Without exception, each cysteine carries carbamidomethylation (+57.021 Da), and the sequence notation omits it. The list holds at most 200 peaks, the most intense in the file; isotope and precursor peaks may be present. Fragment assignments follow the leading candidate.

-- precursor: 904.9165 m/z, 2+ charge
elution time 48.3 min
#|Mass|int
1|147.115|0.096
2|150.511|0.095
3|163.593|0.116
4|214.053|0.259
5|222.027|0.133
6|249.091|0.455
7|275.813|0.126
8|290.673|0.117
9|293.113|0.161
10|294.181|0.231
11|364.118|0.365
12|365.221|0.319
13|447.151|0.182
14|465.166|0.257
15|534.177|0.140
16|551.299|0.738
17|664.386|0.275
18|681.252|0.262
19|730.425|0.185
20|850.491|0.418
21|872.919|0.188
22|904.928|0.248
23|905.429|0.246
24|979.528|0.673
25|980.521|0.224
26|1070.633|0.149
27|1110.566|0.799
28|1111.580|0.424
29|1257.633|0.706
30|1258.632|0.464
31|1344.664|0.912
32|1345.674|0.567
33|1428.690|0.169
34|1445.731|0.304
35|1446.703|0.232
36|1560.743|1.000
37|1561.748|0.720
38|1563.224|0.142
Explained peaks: 147.115 y1, 294.181 y2, 365.221 y3, 551.299 y4, 664.386 y5, 850.491 y7, 979.528 y8, 1110.566 y9, 1257.633 y10, 1344.664 y11, 1445.731 y12, 1560.743 y13, 249.091 b2, 364.118 b3, 465.166 b4, 1428.690 y12-NH3, 447.151 b4-H2O, 681.252 b6-H2O, 872.919 p-CH4SO²⁺, 1258.632 y10 iso1, 1345.674 y11 iso1, 1561.748 y13 iso1
Best hit: TM[Oxidation]DTSFMESVIWAFK (prob. 0.99)
Formula: C82H121N17O25S2
Precursor error: +1.3 ppm
Matched intensity: 77%
Bonds covered: 12 of 14
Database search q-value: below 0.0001
Measured neutral mass: 1807.818 Da

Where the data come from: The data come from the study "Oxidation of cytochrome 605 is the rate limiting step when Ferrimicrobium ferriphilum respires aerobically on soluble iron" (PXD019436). The sample under study is from Ferrimicrobium acidiphilum DSM 19497. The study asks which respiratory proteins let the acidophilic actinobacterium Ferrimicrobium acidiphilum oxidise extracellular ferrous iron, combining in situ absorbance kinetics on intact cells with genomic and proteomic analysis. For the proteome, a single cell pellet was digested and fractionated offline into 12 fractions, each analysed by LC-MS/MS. Recorded for this sample: strain: DSM 19497; material: cells. Proteolytic enzyme: trypsin. Precursors were fragmented using HCD; instrument: Orbitrap Fusion.